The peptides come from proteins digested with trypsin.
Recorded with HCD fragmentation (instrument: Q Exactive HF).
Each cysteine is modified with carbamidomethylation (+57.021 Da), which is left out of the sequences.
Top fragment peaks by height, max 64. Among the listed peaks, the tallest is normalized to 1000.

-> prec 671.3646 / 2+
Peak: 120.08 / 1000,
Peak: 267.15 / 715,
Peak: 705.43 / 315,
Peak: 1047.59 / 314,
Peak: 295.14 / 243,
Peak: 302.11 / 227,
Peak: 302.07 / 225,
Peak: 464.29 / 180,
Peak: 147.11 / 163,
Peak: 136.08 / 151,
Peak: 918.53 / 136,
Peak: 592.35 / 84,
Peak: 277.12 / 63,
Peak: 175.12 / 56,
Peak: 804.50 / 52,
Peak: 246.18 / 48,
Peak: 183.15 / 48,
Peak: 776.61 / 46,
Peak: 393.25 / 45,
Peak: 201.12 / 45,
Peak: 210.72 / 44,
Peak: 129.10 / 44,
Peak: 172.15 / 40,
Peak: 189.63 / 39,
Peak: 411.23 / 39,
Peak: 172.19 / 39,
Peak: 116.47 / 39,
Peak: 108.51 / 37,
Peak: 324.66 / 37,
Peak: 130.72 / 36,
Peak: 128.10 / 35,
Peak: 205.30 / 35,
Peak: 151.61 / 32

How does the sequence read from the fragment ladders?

The precursor m/z of 671.3646 at charge 2+ translates to a neutral mass of 1340.715 Da.

y series from the C-terminal end, starting value H2O + H+ (19.018):
y1 147.11: +128.09 = K
y2 246.18: +99.07 = V
y3 393.25: +147.07 = F
y4 464.29: +71.04 = A
y5 592.35: +128.06 = Q
y6 705.43: +113.08 = L/I
y7 804.50: +99.07 = V
y8 918.53: +114.03 = N
y9 1047.59: +129.06 = E
Going from the last y ion to the whole peptide (MH+): 294.13 = perhaps F + F

These singly charged ions give only part of the sequence: <gap 294.13>ENVLQAFVK. Mass does not tell L from I, so L stands for either.

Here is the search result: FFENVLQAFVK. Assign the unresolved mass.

FF weighs 294.137, for the gap of 294.13.
The peptide's calculated mass is 1340.713 Da.

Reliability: 0.99
Assignments: 120.08 -> imm. F, 129.10 -> y1-H2O+, 147.11 -> y1+, 246.18 -> y2+, 267.15 -> a2+, 295.14 -> b2+, 393.25 -> y3+, 464.29 -> y4+, 592.35 -> y5+, 705.43 -> y6+, 804.50 -> y7+, 918.53 -> y8+, 1047.59 -> y9+